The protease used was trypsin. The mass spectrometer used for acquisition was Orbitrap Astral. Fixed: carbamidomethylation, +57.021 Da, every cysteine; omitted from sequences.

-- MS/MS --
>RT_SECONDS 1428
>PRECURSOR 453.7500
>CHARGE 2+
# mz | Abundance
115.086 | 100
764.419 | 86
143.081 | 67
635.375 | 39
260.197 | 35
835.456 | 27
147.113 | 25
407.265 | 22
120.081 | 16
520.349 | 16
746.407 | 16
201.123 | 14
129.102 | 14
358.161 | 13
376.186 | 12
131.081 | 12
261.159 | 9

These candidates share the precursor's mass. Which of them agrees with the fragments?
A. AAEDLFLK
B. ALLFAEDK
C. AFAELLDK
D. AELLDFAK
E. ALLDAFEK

Candidate A, AAEDLFLK. The number of matched b and y ions is 8 for A, 2 for B, 2 for C, 2 for D and 2 for E.

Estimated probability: 99%
Fragment matches: a2 115.086; imm(F) 120.081; y1-H2O 129.102; b2 143.081; y1 147.113; y2 260.197; internal-LF 261.159; internal-EDL 358.161; internal-DLF 376.186; y3 407.265; y4 520.349; y5 635.375; y6-H2O 746.407; y6 764.419; y7 835.456